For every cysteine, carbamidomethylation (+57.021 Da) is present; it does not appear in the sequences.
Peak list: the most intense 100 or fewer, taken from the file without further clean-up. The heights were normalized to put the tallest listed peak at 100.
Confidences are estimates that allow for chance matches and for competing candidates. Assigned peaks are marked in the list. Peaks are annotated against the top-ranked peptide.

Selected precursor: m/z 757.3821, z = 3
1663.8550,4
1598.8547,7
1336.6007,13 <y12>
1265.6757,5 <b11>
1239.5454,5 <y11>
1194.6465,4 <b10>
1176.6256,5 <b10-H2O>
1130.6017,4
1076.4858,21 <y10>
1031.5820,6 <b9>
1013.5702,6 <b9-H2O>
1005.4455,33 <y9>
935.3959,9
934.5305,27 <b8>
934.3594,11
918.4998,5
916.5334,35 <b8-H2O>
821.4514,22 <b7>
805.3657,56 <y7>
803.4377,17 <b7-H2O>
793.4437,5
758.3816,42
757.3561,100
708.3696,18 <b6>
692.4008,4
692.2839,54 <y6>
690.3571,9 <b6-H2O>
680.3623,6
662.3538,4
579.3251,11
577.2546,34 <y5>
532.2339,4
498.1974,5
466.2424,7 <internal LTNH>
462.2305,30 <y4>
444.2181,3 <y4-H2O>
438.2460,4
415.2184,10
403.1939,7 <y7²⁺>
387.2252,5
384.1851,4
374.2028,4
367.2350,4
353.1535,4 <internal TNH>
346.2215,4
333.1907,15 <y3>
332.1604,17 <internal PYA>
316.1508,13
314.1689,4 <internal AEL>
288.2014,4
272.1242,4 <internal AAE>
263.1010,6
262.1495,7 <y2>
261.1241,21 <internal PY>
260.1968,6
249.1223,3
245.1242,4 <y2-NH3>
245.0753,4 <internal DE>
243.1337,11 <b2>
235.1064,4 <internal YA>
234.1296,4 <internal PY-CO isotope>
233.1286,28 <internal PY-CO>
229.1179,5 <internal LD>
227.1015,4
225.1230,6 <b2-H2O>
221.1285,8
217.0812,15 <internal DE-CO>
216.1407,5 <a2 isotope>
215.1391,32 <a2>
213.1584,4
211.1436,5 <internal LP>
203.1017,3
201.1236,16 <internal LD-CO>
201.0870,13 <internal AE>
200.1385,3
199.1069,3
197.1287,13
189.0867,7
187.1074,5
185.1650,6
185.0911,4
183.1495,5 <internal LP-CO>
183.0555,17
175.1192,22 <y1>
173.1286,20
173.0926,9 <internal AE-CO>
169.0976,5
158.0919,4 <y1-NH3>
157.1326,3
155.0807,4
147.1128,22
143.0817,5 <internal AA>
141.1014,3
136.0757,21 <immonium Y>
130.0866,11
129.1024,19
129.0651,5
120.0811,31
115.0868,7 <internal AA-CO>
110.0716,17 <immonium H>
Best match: EILTNHILPYAAELDDEASR (confidence 99%)
Elemental formula: C99H156N26O35
Theoretical neutral mass: 2269.1226 Da
Error: +0.8 ppm
Explained intensity: 60%
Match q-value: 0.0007
Observed mass: 2269.124 Da
Residues whose order the peaks leave open: E1-I2, L3-H6, A12-E13

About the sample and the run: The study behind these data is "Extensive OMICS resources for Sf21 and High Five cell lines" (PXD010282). Species in the dataset: Spodoptera frugiperda and Trichoplusia ni. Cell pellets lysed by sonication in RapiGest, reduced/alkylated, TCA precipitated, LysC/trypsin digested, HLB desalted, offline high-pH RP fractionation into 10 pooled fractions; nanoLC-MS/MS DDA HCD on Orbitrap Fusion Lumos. Sample conditions: strain: Sf21; material: cells; extract: tryptic peptides, high pH reversed-phase prefractionated; method: MaxQuant Andromeda peak list, HCD FTMS. Digested with trypsin. Charge deconvolution was applied to those fragments whose charge was readable.